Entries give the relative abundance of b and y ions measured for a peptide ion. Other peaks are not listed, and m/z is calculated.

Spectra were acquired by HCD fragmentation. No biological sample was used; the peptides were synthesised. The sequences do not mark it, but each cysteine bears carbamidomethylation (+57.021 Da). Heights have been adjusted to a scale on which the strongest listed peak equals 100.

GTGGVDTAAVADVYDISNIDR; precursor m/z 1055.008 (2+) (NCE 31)
175.119	43	y1
216.098	9	b3
273.119	13	b4
290.146	8	y2
372.188	12	b5
403.230	7	y3
487.215	7	b6
517.273	7	y4
588.262	5	b7
604.305	30	y5
659.299	6	b8
717.389	50	y6
730.337	7	b9
829.405	6	b10
832.416	24	y7
995.479	31	y8
1094.548	36	y9
1209.575	38	y10
1280.612	100	y11
1379.680	54	y12
1450.717	53	y13
1521.754	24	y14
1622.802	16	y15
1737.829	17	y16

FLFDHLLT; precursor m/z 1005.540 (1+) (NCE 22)
483.293	9	y4
598.320	5	y5
660.314	22	b5
745.388	16	y6
773.398	83	b6
858.472	6	y7
886.482	100	b7

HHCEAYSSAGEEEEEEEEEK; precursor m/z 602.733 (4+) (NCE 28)
147.113	30	y1
275.125	16	b2
276.155	28	y2
282.603	6	b4(2+)
318.121	14	b5(2+)
399.653	26	b6(2+)
405.198	27	y3
435.156	3	b3
443.169	34	b7(2+)
461.188	6	y7(2+)
486.685	23	b8(2+)
522.204	17	b9(2+)
534.241	51	y4
550.714	83	b10(2+)
564.198	8	b4
615.236	78	b11(2+)
635.235	46	b5
663.283	80	y5
679.757	64	b12(2+)
744.278	43	b13(2+)
792.326	100	y6
798.299	46	b6
808.800	17	b14(2+)
873.321	6	b15(2+)
885.331	31	b7
921.368	96	y7
972.363	14	b8
1043.400	23	b9
1050.411	45	y8
1100.421	14	b10
1179.453	13	y9
1229.464	6	b11

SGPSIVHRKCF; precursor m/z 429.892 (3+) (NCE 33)
145.061	33	b2
166.086	28	y1
242.114	8	b3
326.117	14	y2
374.190	19	y5(2+)
423.724	38	y6(2+)
454.212	5	y3
480.266	22	y7(2+)
523.782	100	y8(2+)
572.308	43	y9(2+)
600.819	24	y10(2+)
610.313	16	y4
747.372	45	y5
846.440	38	y6
959.524	10	y7
1046.556	15	y8

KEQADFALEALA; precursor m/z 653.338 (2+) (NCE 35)
203.139	54	y2
258.145	3	b2
274.176	5	y3
360.172	4	b6(2+)
386.203	5	b3
395.690	26	b7(2+)
403.219	2	y4
452.232	16	b8(2+)
457.241	7	b4
516.753	21	b9(2+)
552.272	4	b10(2+)
572.267	15	b5
719.336	20	b6
790.373	100	b7
903.457	63	b8
1032.500	35	b9
1103.537	47	b10

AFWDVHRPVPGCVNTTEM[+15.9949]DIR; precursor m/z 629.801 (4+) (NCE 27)
175.119	13	y1
219.113	16	b2
275.636	3	y4(2+)
288.203	68	y2
340.158	3	y5(2+)
390.681	9	y6(2+)
403.230	10	y3
405.192	2	b3
441.205	4	y7(2+)
456.727	8	b7(2+)
474.896	2	b12(3+)
520.219	7	b4
545.933	3	b14(3+)
550.265	32	y4
554.788	17	b9(2+)
579.616	25	b15(3+)
631.825	17	b11(2+)
666.328	31	y17(3+)
679.308	73	y5
711.840	100	b12(2+)
756.346	8	b6
761.375	83	b13(2+)
780.356	43	y6
781.361	15	b20(3+)
818.396	60	b14(2+)
868.920	9	b15(2+)
881.403	28	y7
912.448	11	b7
995.446	16	y8
1108.569	15	b9

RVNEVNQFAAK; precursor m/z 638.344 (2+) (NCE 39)
147.113	48	y1
218.150	49	y2
256.177	5	b2
289.187	24	y3
299.669	14	b5(2+)
356.690	18	b6(2+)
370.220	9	b3
420.720	25	b7(2+)
436.255	10	y4
494.254	3	b8(2+)
499.262	85	b4
564.314	2	y5
598.331	72	b5
678.357	3	y6
712.374	77	b6
840.432	100	b7
987.501	20	b8
1058.538	15	b9
1129.575	6	b10

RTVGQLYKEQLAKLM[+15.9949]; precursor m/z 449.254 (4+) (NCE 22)
166.053	3	y1
207.627	3	b4(2+)
239.638	1	y4(2+)
258.156	13	b2
271.656	10	b5(2+)
279.137	6	y2
296.180	2	y5(2+)
328.198	2	b6(2+)
357.224	30	b3
380.542	3	y9(3+)
407.232	9	y3
414.246	33	b4
418.237	10	y10(3+)
460.923	2	y11(3+)
478.269	35	y4
488.778	17	y8(2+)
538.298	7	b9(2+)
542.305	57	b5
570.310	100	y9(2+)
591.353	10	y5
602.328	16	b10(2+)
626.852	69	y10(2+)
655.389	5	b6
690.881	2	y11(2+)
719.412	5	y6
818.452	3	b7
819.450	1	y14(2+)
848.455	5	y7

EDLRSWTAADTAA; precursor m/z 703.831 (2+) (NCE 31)
161.092	61	y2
245.077	12	b2
262.140	18	y3
377.167	4	y4
444.714	11	b7(2+)
448.204	4	y5
480.233	29	b8(2+)
514.262	20	b4
515.751	28	b9(2+)
573.265	27	b10(2+)
601.294	14	b5
623.789	59	b11(2+)
787.373	33	b6
888.421	50	b7
959.458	100	b8
1030.495	74	b9
1145.522	71	b10
1162.585	6	y11
1246.570	23	b11